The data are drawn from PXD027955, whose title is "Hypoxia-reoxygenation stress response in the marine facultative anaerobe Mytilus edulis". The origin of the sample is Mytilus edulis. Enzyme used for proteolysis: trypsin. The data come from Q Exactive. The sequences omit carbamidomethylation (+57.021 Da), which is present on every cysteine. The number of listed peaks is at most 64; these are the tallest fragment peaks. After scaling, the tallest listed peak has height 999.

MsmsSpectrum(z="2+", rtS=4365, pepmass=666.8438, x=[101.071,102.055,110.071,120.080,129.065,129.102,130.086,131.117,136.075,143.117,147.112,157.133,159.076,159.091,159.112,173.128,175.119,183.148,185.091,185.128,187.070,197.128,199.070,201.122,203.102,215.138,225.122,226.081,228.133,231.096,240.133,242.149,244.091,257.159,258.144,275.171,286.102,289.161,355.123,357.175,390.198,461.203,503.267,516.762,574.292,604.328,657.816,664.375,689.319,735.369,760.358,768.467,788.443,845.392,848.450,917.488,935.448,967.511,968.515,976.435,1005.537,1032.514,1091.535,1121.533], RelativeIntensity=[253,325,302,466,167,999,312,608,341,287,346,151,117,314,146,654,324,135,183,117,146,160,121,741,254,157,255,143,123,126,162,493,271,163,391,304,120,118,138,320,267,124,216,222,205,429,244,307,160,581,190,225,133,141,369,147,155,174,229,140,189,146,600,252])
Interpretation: LQNEIMTLDQK (prob. 0.99)
PTMs: none; Molecular formula: C56H97N15O20S; Monoisotopic mass: 1331.6755 Da; Precursor mass error: -1.8 ppm; Explained intensity: 38%; Bonds covered: 7 of 10; Protein's organism: Mytilus edulis; Precursor neutral mass: 1331.673 Da; Residues whose order the peaks leave open: L1-Q2, N3-E4, T7-L8
Assignments: {"101.071": "Imm-Q", "102.055": "Imm-E", "129.102": "y1-H2O", "130.086": "y1-NH3", "147.112": "y1", "225.122": "b2-NH3", "242.149": "b2", "257.159": "y2-H2O", "258.144": "y2-NH3", "275.171": "y2", "357.175": "internal-NEI", "390.198": "y3", "461.203": "internal-MTLD", "604.328": "y5", "735.369": "y6", "848.450": "y7", "1091.535": "y9"}